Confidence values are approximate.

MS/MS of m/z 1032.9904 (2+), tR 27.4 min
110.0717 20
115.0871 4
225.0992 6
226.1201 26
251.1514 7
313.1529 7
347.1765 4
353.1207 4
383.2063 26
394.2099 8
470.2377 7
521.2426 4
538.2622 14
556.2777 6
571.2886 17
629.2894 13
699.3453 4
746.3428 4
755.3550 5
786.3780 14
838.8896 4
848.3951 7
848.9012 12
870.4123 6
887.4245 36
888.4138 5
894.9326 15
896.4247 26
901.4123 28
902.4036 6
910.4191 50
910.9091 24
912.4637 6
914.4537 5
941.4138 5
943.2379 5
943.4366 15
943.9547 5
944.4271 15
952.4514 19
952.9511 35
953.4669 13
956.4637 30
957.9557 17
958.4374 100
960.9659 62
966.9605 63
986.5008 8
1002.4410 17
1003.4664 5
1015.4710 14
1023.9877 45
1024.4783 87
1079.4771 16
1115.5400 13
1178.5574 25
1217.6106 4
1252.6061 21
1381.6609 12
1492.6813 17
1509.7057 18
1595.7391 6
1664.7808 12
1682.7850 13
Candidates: {"GSPQSVQEHEVTSQTSHLN": "99%"}
Error: +7.5 ppm; Source protein: TNF receptor-associated factor 1 (TRAF1, Q13077); Protein positions: 99-117; Taxon: Homo sapiens; Observed mass: 2063.966 Da; Order not shown by the fragments: G1-S2, P3-Q4, S5-V6
Peak annotations:
110.0717 20 imm(H)
115.0871 4 ?
225.0992 6 int. SH
226.1201 26 int. PQ
251.1514 7 int. HL
313.1529 7 int. SPQ
347.1765 4 ?
353.1207 4 ?
383.2063 26 y3
394.2099 8 ?
470.2377 7 y4
521.2426 4 ?
538.2622 14 b6-H2O
556.2777 6 b6
571.2886 17 y5
629.2894 13 ?
699.3453 4 y6
746.3428 4 y13-H2O^2
755.3550 5 y13^2
786.3780 14 y7
838.8896 4 ?
848.3951 7 y15^2
848.9012 12 y15^2 13C
870.4123 6 y8-NH3
887.4245 36 y8
888.4138 5 ?
894.9326 15 ?
896.4247 26 ?
901.4123 28 b17-H2O^2
902.4036 6 ?
910.4191 50 b17^2
910.9091 24 ?
912.4637 6 ?
914.4537 5 ?
941.4138 5 ?
943.2379 5 ?
943.4366 15 ?
943.9547 5 ?
944.4271 15 ?
952.4514 19 y17-NH3^2
952.9511 35 y17-NH3^2 13C
953.4669 13 ?
956.4637 30 ?
957.9557 17 b18-H2O^2
958.4374 100 b18-NH3^2
960.9659 62 y17^2
966.9605 63 b18^2
986.5008 8 y9
1002.4410 17 ?
1003.4664 5 ?
1015.4710 14 ?
1023.9877 45 precursor-H2O^2
1024.4783 87 precursor-NH3^2
1079.4771 16 b10
1115.5400 13 y10
1178.5574 25 b11
1217.6106 4 ?
1252.6061 21 y11
1381.6609 12 y12
1492.6813 17 y13-NH3
1509.7057 18 y13
1595.7391 6 b15
1664.7808 12 b16-H2O
1682.7850 13 b16

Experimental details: The analysed material came from Homo sapiens. The experiment used HCD for fragmentation.